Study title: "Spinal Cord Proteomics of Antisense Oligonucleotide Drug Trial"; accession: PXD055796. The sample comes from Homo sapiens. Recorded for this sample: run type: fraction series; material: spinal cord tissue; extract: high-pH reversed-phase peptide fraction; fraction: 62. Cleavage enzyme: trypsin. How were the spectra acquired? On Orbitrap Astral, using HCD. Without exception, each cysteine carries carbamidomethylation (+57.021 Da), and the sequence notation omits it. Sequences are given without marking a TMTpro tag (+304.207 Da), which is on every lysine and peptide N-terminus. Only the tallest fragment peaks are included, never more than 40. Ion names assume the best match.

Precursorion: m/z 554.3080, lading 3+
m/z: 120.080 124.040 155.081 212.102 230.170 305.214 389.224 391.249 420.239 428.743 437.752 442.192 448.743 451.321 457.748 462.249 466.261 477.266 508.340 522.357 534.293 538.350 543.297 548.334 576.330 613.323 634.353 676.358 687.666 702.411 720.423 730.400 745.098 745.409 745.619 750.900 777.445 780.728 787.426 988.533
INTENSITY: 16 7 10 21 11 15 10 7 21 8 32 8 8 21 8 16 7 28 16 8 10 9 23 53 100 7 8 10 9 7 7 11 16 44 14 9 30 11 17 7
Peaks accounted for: b3 at 576.330; a3 at 548.334; y6(2+) at 437.752; y5 at 777.445; b2 at 477.266; y9(2+) at 543.297; int PGG at 212.102; b1 at 420.239; y1 at 451.321; b6 at 787.426; y2 at 508.340; cleaved tag at 305.214; b5 at 730.400; int PG at 155.081; y5(2+) at 389.224; y9-H2O(2+) at 534.293; y7-NH3(2+) at 457.748; y6-H2O(2+) at 428.743; y4-H2O at 702.411; y7(2+) at 466.261; y8 at 988.533; y4 at 720.423
ID: DGVPGGPGET(-h2o)GK
Confidence: 0.60
Not ruled out: DGVPGGPGE(-h2o)TGK 0.30
Source protein: Collagen alpha-3(VI) chain (COL6A3, P12111) | Position in protein: 2185-2196 | Observed mass: 1659.902 Da